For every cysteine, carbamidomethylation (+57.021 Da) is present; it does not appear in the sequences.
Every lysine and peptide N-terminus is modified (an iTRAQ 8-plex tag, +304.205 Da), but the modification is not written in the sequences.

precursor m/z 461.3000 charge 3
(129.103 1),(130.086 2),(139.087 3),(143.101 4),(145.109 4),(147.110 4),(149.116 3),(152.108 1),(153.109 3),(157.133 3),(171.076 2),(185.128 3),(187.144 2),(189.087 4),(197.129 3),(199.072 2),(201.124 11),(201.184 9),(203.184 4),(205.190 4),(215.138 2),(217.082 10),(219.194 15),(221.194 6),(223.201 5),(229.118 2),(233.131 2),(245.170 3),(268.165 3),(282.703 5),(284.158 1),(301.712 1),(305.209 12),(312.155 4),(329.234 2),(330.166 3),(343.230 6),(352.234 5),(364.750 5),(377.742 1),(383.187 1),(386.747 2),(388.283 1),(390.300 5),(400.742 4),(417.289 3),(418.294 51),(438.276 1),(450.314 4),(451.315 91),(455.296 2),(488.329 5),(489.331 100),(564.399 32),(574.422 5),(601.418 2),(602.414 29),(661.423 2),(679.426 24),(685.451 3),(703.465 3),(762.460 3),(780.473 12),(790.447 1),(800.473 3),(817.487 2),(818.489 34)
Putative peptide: LALTDLK
Certainty: secure, 99%
Precursor error: -1.4 ppm | Intensity explained: 79% | Species: Phaeodactylum tricornutum
Peaks accounted for: {"157.133": "int(AL-CO)", "185.128": "int(AL)", "187.144": "int(LT-CO)", "189.087": "int(TD-CO)", "197.129": "int(LT-H2O)", "199.072": "int(TD-H2O)", "201.124": "int(DL-CO)", "215.138": "int(LT)", "217.082": "int(TD)", "229.118": "int(DL)", "282.703": "y2++", "305.209": "tag ion", "312.155": "int(LTD-H2O)", "330.166": "int(LTD)", "390.300": "a1", "418.294": "b1", "438.276": "y5-H2O++", "451.315": "y1", "455.296": "precursor-H2O+++", "489.331": "b2", "564.399": "y2", "574.422": "a3", "602.414": "b3", "679.426": "y3", "685.451": "b4-H2O", "703.465": "b4", "762.460": "y4-H2O", "780.473": "y4", "800.473": "b5-H2O", "818.489": "b5"}

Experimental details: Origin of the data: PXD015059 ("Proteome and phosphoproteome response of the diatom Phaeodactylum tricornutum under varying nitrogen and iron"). Species: Phaeodactylum tricornutum. Sample conditions: material: cells. Enzymatic digestion was performed using trypsin. Spectrometer: LTQ Orbitrap Velos.